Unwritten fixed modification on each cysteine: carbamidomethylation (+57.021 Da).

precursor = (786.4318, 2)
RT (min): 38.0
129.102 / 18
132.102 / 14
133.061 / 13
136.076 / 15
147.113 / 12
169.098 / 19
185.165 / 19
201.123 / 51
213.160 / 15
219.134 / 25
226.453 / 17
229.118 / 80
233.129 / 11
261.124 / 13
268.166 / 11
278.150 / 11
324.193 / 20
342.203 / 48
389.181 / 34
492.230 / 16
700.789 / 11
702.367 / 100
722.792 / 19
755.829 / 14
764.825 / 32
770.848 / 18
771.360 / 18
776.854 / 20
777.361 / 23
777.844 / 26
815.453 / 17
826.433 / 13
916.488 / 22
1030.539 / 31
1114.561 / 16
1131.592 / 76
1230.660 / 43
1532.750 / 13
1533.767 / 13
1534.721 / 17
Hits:
  EVIVTNTLPITEDK, almost certain, 99%
PTMs: none | Precursor error: +2.3 ppm | Cleavages seen: 8 of 13 | Observed mass: 1570.849 Da
Ions assigned: 129.10 y1-H2O, 147.11 y1, 185.17 int. VI-CO, 201.12 a2, 213.16 int. VI, 229.12 b2, 324.19 b3-H2O, 342.20 b3, 492.23 y4, 702.37 y6, 815.45 y7, 1030.54 y9, 1114.56 y10-NH3, 1131.59 y10, 1230.66 y11

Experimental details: Sample details: organism: Mycobacterium smegmatis; material: cell lysate immunoprecipitate; treatment: anti-FLAG pull-down; time: 12 h growth. Cleavage enzyme: trypsin. Mass spectrometer orbitrap, fragmentation HCD.